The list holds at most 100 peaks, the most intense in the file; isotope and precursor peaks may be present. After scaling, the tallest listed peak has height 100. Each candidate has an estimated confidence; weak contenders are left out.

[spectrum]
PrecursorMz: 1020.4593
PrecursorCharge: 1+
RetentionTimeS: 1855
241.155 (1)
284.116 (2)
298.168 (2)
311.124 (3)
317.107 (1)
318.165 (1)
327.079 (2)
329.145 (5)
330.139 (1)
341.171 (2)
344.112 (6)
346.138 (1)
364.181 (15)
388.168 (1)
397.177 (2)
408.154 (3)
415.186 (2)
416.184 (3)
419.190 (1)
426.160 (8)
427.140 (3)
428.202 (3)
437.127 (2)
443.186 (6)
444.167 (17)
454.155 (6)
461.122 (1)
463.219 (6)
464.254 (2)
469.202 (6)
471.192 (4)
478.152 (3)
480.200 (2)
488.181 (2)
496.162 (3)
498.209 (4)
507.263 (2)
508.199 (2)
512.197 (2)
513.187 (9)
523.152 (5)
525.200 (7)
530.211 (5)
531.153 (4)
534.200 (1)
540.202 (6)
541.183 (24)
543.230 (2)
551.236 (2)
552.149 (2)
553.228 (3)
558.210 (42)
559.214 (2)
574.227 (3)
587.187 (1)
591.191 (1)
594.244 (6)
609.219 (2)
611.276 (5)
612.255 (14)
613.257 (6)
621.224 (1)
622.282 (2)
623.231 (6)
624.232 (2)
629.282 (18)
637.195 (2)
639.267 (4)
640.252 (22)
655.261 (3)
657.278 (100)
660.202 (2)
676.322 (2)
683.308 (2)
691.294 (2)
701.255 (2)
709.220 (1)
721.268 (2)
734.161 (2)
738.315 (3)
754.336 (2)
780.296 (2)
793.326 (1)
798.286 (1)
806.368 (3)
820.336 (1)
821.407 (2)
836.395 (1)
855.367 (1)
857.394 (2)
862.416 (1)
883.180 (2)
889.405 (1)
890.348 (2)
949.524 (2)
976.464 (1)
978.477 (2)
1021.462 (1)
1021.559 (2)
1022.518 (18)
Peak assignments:
- 364.181: y3
- 806.368: y7
- 329.145: b3
- 444.167: b4
- 558.210: b5
- 657.278: b6
- 754.336: b7
- 855.367: b8
- 426.160: b4-H2O
- 427.140: b4-NH3
- 540.202: b5-H2O
- 541.183: b5-NH3
- 639.267: b6-H2O
- 640.252: b6-NH3
- 530.211: a5
- 629.282: a6
- 298.168: int VPT
- 344.112: int NDN
- 443.186: int VNDN
- 559.214: b5 isotope
Best candidate: DVNDNVPTF - confident
Modifications: none; Formula: C44H65N11O17; Theoretical neutral mass: 1019.4560 Da; Precursor mass error: -3.9 ppm; Order not shown by the fragments: D1-V2

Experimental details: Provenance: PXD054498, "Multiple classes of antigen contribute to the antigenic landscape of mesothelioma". Organism: Homo sapiens. Sample details: material: pleural effusion cells; clinical group: epithelioid malignant pleural mesothelioma; extract: HLA class I peptides (W6/32 immunoprecipitation). No digest: the peptides were measured without adding a protease. Spectra from Bruker Daltonics timsTOF series.